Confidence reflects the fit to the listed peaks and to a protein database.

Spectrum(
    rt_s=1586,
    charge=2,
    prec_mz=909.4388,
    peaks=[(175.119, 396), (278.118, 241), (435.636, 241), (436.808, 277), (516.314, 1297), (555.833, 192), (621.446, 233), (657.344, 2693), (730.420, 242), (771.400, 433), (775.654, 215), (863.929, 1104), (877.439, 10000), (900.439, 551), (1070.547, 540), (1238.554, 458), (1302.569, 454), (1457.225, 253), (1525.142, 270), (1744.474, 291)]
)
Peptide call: M(+15.99)EIDSRPNEVDIVER
Probability correct: 0.90
Matched intensity: 80%; Bonds covered: 5 of 14; From protein: Chaperone protein ClpB (clpB, A0A0D8FVV8); Location: 391-405; Observed mass: 1816.863 Da; Order taken from the database: M1-E2, I3-D4, S5-R6, P7-D11, I12-E14
Peaks accounted for: 877.439 precursor-CH4SO^2 | 657.344 y11^2 | 516.314 y4 | 900.439 precursor-H2O^2 | 1070.547 y9 | 1302.569 b11 | 771.400 y13^2 | 175.119 y1

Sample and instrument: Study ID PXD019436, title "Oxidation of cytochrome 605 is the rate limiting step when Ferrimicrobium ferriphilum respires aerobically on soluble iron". Organism(s): Ferrimicrobium acidiphilum DSM 19497. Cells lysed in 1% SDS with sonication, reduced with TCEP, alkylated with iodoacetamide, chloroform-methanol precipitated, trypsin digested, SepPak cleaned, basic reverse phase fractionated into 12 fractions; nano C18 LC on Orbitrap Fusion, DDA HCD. Sample conditions: strain: DSM 19497; material: cells. The digestion used trypsin. Instrument and fragmentation method: Orbitrap Fusion, HCD.